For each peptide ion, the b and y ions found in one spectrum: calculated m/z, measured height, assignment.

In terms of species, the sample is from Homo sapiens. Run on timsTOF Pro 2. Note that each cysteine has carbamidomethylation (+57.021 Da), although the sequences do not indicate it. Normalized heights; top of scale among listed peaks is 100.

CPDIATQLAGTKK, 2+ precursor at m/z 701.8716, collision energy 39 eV
<pre>
258.091 : 31 b(2)
275.208 : 59 y(2)
373.118 : 31 b(3)
433.277 : 61 y(4)
486.202 : 70 b(4)
504.314 : 14 y(5)
557.239 : 49 b(5)
617.398 : 53 y(6)
745.457 : 53 y(7)
786.345 : 21 b(7)
846.504 : 37 y(8)
917.541 : 100 y(9)
1027.488 : 42 b(10)
1030.625 : 26 y(10)
1145.652 : 56 y(11)
</pre>

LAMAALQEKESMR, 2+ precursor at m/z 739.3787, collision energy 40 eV
<pre>
316.169 : 69 b(3)
387.206 : 57 b(4)
458.243 : 31 b(5)
522.234 : 59 y(4)
571.327 : 43 b(6)
650.329 : 46 y(5)
779.372 : 77 y(6)
828.428 : 31 b(8)
907.430 : 78 y(7)
1020.514 : 52 y(8)
1085.566 : 62 b(10)
1091.551 : 93 y(9)
1162.589 : 100 y(10)
1293.629 : 100 y(11)
1364.666 : 60 y(12)
</pre>

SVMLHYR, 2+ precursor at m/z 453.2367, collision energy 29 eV
<pre>
338.182 : 32 y(2)
475.241 : 32 y(3)
568.291 : 28 b(5)
588.325 : 31 y(4)
719.366 : 100 y(5)
731.354 : 42 b(6)
818.434 : 23 y(6)
</pre>

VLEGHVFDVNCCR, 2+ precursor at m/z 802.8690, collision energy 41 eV
<pre>
335.150 : 66 y(2)
342.202 : 89 b(3)
495.180 : 100 y(3)
536.283 : 70 b(5)
609.223 : 56 y(4)
635.351 : 46 b(6)
708.292 : 83 y(5)
782.420 : 41 b(7)
823.319 : 47 y(6)
897.446 : 61 b(8)
970.387 : 36 y(7)
996.515 : 63 b(9)
1069.455 : 65 y(8)
1263.536 : 52 y(10)
1392.578 : 22 y(11)
</pre>

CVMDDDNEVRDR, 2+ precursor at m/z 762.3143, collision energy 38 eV
<pre>
391.147 : 68 b(3)
446.247 : 54 y(3)
545.315 : 61 y(4)
621.201 : 37 b(5)
736.228 : 60 b(6)
788.401 : 84 y(6)
850.271 : 56 b(7)
903.428 : 100 y(7)
1018.455 : 61 y(8)
1078.382 : 39 b(9)
1133.482 : 57 y(9)
1234.483 : 34 b(10)
1264.522 : 10 y(10)
1349.510 : 70 b(11)
</pre>

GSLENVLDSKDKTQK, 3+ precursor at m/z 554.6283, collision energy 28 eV
<pre>
275.171 : 46 y(2)
376.219 : 29 y(3)
387.187 : 31 b(4)
504.314 : 63 y(4)
531.793 : 86 y(9)^2
581.327 : 48 y(10)^2
600.299 : 24 b(6)
619.341 : 16 y(5)
638.349 : 100 y(11)^2
694.357 : 37 b(13)^2
702.870 : 49 y(12)^2
747.436 : 18 y(6)
759.412 : 26 y(13)^2
828.410 : 20 b(8)
834.468 : 49 y(7)
949.495 : 23 y(8)
</pre>

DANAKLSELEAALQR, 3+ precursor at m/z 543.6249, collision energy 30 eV
<pre>
416.262 : 37 y(3)
487.299 : 64 y(4)
558.336 : 100 y(5)
613.330 : 23 b(6)
687.378 : 47 y(6)
700.362 : 49 b(7)
800.462 : 96 y(7)
829.405 : 91 b(8)
942.489 : 59 b(9)
</pre>

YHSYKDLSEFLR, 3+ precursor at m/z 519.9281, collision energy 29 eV
<pre>
301.130 : 38 b(2)
397.677 : 57 b(6)^2
435.271 : 22 y(3)
504.280 : 37 y(8)^2
551.225 : 23 b(4)
564.314 : 73 y(4)
629.327 : 47 y(10)^2
651.346 : 100 y(5)
679.320 : 30 b(5)
697.857 : 33 y(11)^2
764.430 : 41 y(6)
794.347 : 33 b(6)
879.457 : 42 y(7)
</pre>

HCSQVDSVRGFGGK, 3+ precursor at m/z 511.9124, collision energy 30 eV
<pre>
261.156 : 11 y(3)
298.097 : 27 b(2)
306.632 : 27 b(5)^2
360.711 : 32 y(7)^2
385.129 : 15 b(3)
404.227 : 35 y(8)^2
465.246 : 23 y(5)
511.275 : 21 y(10)^2
513.187 : 39 b(4)
535.246 : 26 b(9)^2
563.757 : 20 b(10)^2
575.304 : 35 y(11)^2
612.256 : 31 b(5)
618.820 : 64 y(12)^2
621.347 : 25 y(6)
637.291 : 26 b(11)^2
665.802 : 24 b(12)^2
694.312 : 38 b(13)^2
698.836 : 100 y(13)^2
720.415 : 28 y(7)
727.283 : 27 b(6)
807.447 : 24 y(8)
814.315 : 16 b(7)
913.383 : 6 b(8)
922.474 : 32 y(9)
1021.543 : 22 y(10)
1126.506 : 17 b(10)
1149.601 : 13 y(11)
1236.633 : 16 y(12)
</pre>

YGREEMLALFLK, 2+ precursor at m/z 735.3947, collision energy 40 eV
<pre>
260.197 : 100 y(2)
377.193 : 75 b(3)
407.265 : 86 y(3)
766.319 : 39 b(6)
835.511 : 43 y(7)
879.403 : 76 b(7)
950.440 : 68 b(8)
1063.524 : 60 b(9)
1093.596 : 37 y(9)
1210.593 : 49 b(10)
1323.677 : 9 b(11)
</pre>

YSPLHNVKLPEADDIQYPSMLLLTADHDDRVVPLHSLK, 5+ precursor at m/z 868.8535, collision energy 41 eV
<pre>
251.103 : 68 b(2)
347.229 : 80 y(3)
461.239 : 45 b(4)
524.835 : 65 y(9)^2
575.324 : 53 b(10)^2
598.298 : 65 b(5)
639.846 : 79 b(11)^2
694.425 : 64 y(6)
708.391 : 52 y(12)^2
712.341 : 42 b(6)
765.905 : 71 y(13)^2
790.391 : 59 b(14)^2
801.423 : 42 y(14)^2
811.410 : 23 b(7)
846.933 : 28 b(15)^2
851.947 : 67 y(15)^2
908.489 : 80 y(16)^2
910.963 : 55 b(16)^2
939.505 : 51 b(8)
965.031 : 87 y(17)^2
992.494 : 46 b(17)^2
1021.573 : 84 y(18)^2
1052.589 : 21 b(9)
1084.537 : 50 b(19)^2
1087.094 : 44 y(19)^2
1130.609 : 100 y(20)^2
1150.057 : 64 b(20)^2
1179.136 : 36 y(21)^2
1206.599 : 76 b(21)^2
1260.668 : 43 y(22)^2
1263.141 : 68 b(22)^2
1463.239 : 71 b(26)^2
1596.306 : 35 y(28)^2
</pre>

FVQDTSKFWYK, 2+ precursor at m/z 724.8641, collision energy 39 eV
<pre>
310.176 : 100 y(2)
375.203 : 56 b(3)
490.230 : 36 b(4)
496.255 : 94 y(3)
591.277 : 50 b(5)
643.324 : 98 y(4)
678.309 : 43 b(6)
771.419 : 19 y(5)
806.404 : 42 b(7)
858.451 : 56 y(6)
953.473 : 28 b(8)
959.499 : 28 y(7)
1074.526 : 39 y(8)
1139.552 : 42 b(9)
1202.584 : 45 y(9)
1302.615 : 43 b(10)
</pre>

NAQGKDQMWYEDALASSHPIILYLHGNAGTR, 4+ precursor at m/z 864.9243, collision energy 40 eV
<pre>
314.146 : 41 b(3)
356.678 : 73 y(7)^2
371.167 : 44 b(4)
371.678 : 42 b(7)^2
518.268 : 48 y(5)
530.237 : 51 b(9)^2
575.290 : 56 y(6)
607.836 : 39 y(11)^2
611.769 : 38 b(10)^2
614.289 : 31 b(6)
676.290 : 54 b(11)^2
712.349 : 46 y(7)
712.904 : 37 y(13)^2
733.804 : 51 b(12)^2
742.348 : 45 b(7)
769.322 : 45 b(13)^2
781.434 : 30 y(14)^2
824.950 : 36 y(15)^2
825.433 : 100 y(8)
825.865 : 34 b(14)^2
868.466 : 33 y(16)^2
873.388 : 25 b(8)
903.984 : 38 y(17)^2
960.526 : 24 y(18)^2
988.496 : 22 y(9)
996.045 : 25 y(19)^2
1016.945 : 26 b(18)^2
1053.558 : 43 y(20)^2
1059.468 : 20 b(9)
1065.471 : 32 b(19)^2
1101.580 : 24 y(10)
1118.079 : 45 y(21)^2
1199.611 : 44 y(22)^2
1222.531 : 19 b(10)
1235.097 : 26 b(22)^2
1316.629 : 32 b(23)^2
1424.801 : 11 y(13)
1479.714 : 25 y(26)^2
</pre>